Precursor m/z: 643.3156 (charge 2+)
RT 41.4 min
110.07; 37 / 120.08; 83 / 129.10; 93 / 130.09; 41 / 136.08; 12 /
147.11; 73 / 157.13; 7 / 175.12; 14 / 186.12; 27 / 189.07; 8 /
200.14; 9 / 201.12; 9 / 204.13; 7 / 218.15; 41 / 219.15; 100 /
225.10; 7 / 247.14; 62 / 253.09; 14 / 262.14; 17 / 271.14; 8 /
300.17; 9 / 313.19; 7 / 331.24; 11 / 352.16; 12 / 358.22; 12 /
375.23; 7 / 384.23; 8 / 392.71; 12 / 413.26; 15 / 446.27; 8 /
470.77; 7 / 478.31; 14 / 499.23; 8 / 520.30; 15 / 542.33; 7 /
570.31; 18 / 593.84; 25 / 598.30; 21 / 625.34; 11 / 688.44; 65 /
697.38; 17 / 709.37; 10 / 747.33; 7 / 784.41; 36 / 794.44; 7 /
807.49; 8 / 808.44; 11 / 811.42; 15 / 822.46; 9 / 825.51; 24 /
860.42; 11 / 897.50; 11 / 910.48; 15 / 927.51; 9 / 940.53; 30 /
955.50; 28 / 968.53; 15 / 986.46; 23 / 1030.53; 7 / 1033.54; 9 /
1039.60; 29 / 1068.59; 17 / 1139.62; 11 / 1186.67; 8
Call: GKNPFQ(+0.98)FDFGK (25%)
Precursor neutral mass: 1284.617 Da
Matched peaks:
110.07; 37 = ? / 120.08; 83 = imm(F) / 129.10; 93 = y1-H2O+ / 130.09; 41 = y1-NH3+ / 136.08; 12 = ? /
147.11; 73 = y1+ / 157.13; 7 = ? / 175.12; 14 = ? / 186.12; 27 = b2+ / 189.07; 8 = ? /
200.14; 9 = ? / 201.12; 9 = ? / 204.13; 7 = y2+ / 218.15; 41 = ? / 219.15; 100 = ? /
225.10; 7 = ? / 247.14; 62 = ? / 253.09; 14 = ? / 262.14; 17 = ? / 271.14; 8 = ? /
300.17; 9 = b3+ / 313.19; 7 = ? / 331.24; 11 = ? / 352.16; 12 = ? / 358.22; 12 = ? /
375.23; 7 = ? / 384.23; 8 = ? / 392.71; 12 = ? / 413.26; 15 = ? / 446.27; 8 = ? /
470.77; 7 = ? / 478.31; 14 = ? / 499.23; 8 = ? / 520.30; 15 = ? / 542.33; 7 = ? /
570.31; 18 = ? / 593.84; 25 = ? / 598.30; 21 = ? / 625.34; 11 = ? / 688.44; 65 = ? /
697.38; 17 = ? / 709.37; 10 = ? / 747.33; 7 = ? / 784.41; 36 = ? / 794.44; 7 = ? /
807.49; 8 = ? / 808.44; 11 = ? / 811.42; 15 = ? / 822.46; 9 = ? / 825.51; 24 = ? /
860.42; 11 = ? / 897.50; 11 = ? / 910.48; 15 = ? / 927.51; 9 = ? / 940.53; 30 = ? /
955.50; 28 = ? / 968.53; 15 = ? / 986.46; 23 = y8+ / 1030.53; 7 = ? / 1033.54; 9 = ? /
1039.60; 29 = ? / 1068.59; 17 = ? / 1139.62; 11 = ? / 1186.67; 8 = ?

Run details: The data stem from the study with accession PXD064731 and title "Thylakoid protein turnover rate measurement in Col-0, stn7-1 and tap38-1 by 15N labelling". The analysed material came from Arabidopsis thaliana. Conditions of this sample: strain: Col-0; genotype: wild type; treatment: 15N metabolic labelling. The digest was prepared with trypsin. Instrument: Orbitrap Exploris 240 (fragmentation by HCD).